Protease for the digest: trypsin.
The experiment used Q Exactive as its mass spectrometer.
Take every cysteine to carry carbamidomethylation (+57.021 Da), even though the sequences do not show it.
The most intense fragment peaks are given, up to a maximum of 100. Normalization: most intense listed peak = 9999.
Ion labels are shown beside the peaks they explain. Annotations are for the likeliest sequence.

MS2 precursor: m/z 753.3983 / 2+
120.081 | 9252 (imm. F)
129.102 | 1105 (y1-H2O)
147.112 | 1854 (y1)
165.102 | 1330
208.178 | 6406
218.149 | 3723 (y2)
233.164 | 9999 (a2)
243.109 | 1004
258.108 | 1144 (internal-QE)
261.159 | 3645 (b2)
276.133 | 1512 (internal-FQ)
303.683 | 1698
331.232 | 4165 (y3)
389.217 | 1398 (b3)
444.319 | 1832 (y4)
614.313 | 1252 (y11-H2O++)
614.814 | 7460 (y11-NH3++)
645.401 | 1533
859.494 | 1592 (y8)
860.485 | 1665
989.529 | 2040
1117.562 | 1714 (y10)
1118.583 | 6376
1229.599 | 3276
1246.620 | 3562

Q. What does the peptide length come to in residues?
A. The peptide is 13 residues long.

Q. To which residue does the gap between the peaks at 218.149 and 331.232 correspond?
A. The spacing comes out at 113.083. That corresponds to leucine or isoleucine (L/I), residue mass 113.084.

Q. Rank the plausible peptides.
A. {"IFQEENTEAILAK": 0.99}

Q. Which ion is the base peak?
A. Peak at m/z 233.164, assigned a2: the first 2 residues (IF), charge 1+, minus CO.

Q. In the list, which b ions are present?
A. b2 and b3.

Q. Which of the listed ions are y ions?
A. y1, y2, y3, y4, y8 and y10.